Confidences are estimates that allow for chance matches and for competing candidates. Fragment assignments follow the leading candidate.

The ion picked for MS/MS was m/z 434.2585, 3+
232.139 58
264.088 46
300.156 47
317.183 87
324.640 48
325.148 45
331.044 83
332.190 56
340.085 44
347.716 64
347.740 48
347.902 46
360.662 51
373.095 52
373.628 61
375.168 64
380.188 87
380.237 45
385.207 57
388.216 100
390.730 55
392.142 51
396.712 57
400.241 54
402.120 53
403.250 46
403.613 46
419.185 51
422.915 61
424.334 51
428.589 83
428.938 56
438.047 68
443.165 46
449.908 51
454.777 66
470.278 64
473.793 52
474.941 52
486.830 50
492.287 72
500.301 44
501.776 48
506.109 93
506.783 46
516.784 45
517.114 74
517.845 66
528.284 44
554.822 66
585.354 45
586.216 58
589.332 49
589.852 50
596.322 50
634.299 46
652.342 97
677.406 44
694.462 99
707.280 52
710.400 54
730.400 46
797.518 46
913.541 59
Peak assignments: 589.332 is y5; 913.541 is y8; 317.183 is b3; 388.216 is b4; 400.241 is y7-NH3++; 300.156 is b3-NH3; 347.716 is b7-H2O++; 428.589 is parent-NH3+++
Assignment: STKAPKVKLQSN (90%)
PTMs: none
Error: +2.0 ppm
Intensity explained: 15%
Protein's organism: Mus musculus
Precursor neutral mass: 1299.754 Da
Stretches of unproven order: S1-K3, P5-V7, K8-N12

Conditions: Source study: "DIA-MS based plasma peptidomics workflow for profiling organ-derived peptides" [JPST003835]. Sample organism: Mus musculus. Sample conditions: material: liver; extract: endogenous peptide extract. The peptides were analyzed without enzymatic digestion. Spectra from timsTOF HT.